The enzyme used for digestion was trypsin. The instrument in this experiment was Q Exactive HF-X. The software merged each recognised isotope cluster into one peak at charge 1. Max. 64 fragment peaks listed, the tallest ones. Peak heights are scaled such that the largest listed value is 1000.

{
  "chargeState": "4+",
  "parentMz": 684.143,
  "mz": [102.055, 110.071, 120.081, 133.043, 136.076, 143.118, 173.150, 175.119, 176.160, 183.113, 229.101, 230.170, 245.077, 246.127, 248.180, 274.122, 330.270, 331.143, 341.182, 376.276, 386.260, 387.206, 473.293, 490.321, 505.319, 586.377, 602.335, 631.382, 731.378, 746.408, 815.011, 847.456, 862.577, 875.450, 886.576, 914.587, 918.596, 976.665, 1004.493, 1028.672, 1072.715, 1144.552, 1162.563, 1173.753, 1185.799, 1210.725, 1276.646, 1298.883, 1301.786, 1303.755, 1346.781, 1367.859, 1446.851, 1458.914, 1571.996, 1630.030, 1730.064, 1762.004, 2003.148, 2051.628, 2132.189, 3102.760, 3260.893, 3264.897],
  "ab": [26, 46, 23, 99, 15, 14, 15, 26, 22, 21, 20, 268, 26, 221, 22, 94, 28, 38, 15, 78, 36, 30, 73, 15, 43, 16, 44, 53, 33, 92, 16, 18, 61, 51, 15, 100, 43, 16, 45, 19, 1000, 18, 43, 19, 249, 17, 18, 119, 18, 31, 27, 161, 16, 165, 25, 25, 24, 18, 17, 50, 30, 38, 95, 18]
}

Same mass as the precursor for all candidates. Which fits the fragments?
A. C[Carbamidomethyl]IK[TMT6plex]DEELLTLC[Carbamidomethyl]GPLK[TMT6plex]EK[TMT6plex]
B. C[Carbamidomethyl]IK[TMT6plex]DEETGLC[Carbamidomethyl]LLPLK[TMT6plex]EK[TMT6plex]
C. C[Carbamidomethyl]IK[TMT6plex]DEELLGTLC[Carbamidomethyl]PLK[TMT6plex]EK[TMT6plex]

Option: B; peptide: C[Carbamidomethyl]IK[TMT6plex]DEETGLC[Carbamidomethyl]LLPLK[TMT6plex]EK[TMT6plex].

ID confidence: very high
Peaks accounted for: [(1072.715, "y5"), (230.170, "tag ion"), (1185.799, "y6"), (246.127, "a2"), (1458.914, "y8"), (1298.883, "y7"), (133.043, "a1"), (274.122, "b2"), (746.408, "b4"), (376.276, "y1"), (473.293, "internal-K[TMT6plex]D"), (862.577, "y3"), (631.382, "b3"), (875.450, "b5"), (1004.493, "b6"), (602.335, "internal-K[TMT6plex]DE"), (505.319, "y2"), (1162.563, "b8"), (331.143, "internal-GLC[Carbamidomethyl]"), (731.378, "internal-K[TMT6plex]DEE"), (387.206, "internal-LC[Carbamidomethyl]L"), (102.055, "E immonium"), (245.077, "internal-DE"), (1571.996, "y9"), (1730.064, "y11"), (1144.552, "b8-H2O"), (847.456, "a5"), (815.011, "y10(2+)"), (586.377, "internal-IK[TMT6plex]D")]